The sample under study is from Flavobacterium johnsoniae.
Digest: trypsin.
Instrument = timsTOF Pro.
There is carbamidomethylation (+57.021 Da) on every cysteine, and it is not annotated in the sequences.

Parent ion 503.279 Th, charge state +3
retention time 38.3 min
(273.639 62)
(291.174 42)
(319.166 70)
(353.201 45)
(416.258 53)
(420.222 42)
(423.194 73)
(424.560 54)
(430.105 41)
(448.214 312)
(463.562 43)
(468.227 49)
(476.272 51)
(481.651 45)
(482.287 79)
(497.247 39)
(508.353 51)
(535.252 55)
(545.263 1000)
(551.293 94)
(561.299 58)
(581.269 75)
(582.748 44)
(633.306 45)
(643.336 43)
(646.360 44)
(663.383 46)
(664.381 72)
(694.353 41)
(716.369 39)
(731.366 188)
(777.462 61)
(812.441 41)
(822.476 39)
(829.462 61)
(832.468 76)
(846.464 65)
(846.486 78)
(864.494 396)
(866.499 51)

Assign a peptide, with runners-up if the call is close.
KGDHILLSVPESGR
Confidence in the match: 99%

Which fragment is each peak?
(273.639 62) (?)
(291.174 42) (?)
(319.166 70) (?)
(353.201 45) (?)
(416.258 53) (?)
(420.222 42) (?)
(423.194 73) (?)
(424.560 54) (?)
(430.105 41) (?)
(448.214 312) (y4)
(463.562 43) (?)
(468.227 49) (?)
(476.272 51) (?)
(481.651 45) (?)
(482.287 79) (b9++)
(497.247 39) (?)
(508.353 51) (?)
(535.252 55) (?)
(545.263 1000) (y5)
(551.293 94) (b5)
(561.299 58) (?)
(581.269 75) (?)
(582.748 44) (?)
(633.306 45) (?)
(643.336 43) (?)
(646.360 44) (b6-H2O)
(663.383 46) (?)
(664.381 72) (b6)
(694.353 41) (?)
(716.369 39) (?)
(731.366 188) (y7)
(777.462 61) (b7)
(812.441 41) (?)
(822.476 39) (?)
(829.462 61) (?)
(832.468 76) (?)
(846.464 65) (?)
(846.486 78) (b8-H2O)
(864.494 396) (b8)
(866.499 51) (?)